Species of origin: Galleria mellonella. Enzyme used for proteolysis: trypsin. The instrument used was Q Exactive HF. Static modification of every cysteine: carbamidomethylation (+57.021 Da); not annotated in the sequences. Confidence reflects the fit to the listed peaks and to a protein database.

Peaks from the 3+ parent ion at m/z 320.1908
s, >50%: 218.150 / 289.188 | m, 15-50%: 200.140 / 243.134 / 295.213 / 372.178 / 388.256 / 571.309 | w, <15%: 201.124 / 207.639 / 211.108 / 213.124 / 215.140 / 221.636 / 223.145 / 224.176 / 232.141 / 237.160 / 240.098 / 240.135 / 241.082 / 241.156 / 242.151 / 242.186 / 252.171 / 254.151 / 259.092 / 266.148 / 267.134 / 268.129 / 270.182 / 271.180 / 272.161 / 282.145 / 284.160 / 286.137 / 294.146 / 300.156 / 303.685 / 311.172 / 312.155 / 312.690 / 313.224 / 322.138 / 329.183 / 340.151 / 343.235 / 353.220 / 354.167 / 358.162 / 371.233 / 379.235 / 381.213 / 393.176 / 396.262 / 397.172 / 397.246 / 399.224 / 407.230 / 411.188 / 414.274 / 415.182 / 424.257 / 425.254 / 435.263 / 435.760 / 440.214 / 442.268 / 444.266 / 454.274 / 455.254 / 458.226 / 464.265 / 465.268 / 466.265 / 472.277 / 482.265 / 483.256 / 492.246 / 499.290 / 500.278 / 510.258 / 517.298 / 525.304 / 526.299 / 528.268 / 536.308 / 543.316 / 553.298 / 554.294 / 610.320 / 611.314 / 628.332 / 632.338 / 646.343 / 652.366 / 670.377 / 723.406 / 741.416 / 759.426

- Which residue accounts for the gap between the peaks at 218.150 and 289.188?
  Between the peaks lies a gap of 71.038, matching alanine (A), for which the residue mass is 71.037.

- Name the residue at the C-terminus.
  K = lysine.

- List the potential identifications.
  AKLEEVAAK
Confidence: 0.99
Next best: none

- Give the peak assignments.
  200.140 [b2]; 201.124 [y2-NH3]; 213.124 [b4-NH3²⁺]; 215.140 [internal-LE-CO]; 218.150 [y2]; 221.636 [b4²⁺]; 241.082 [internal-EE-H2O]; 242.151 [internal-VAA]; 242.186 [internal-KL]; 243.134 [internal-LE]; 259.092 [internal-EE]; 272.161 [y3-NH3]; 282.145 [internal-EVA-H2O]; 289.188 [y3]; 295.213 [b3-H2O]; 300.156 [internal-EVA]; 313.224 [b3]; 340.151 [internal-EEV-H2O]; 354.167 [internal-LEE-H2O]; 358.162 [internal-EEV]; 371.233 [y4-NH3]; 372.178 [internal-LEE]; 388.256 [y4]; 414.274 [a4]; 424.257 [b4-H2O]; 435.263 [y8-H2O²⁺]; 442.268 [b4]; 444.266 [y8²⁺]; 499.290 [y5-H2O]; 500.278 [y5-NH3]; 517.298 [y5]; 543.316 [a5]; 553.298 [b5-H2O]; 571.309 [b5]; 628.332 [y6-H2O]; 646.343 [y6]; 652.366 [b6-H2O]; 670.377 [b6]; 723.406 [b7-H2O]; 741.416 [b7]; 759.426 [y7]

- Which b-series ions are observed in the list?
  b2, b3, b4, b5, b6 and b7.

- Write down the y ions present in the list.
  y2, y3, y4, y5, y6, y7 and y8.

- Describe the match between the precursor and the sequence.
  From the calculated m/z, 320.1904, an error of +1.1 ppm follows.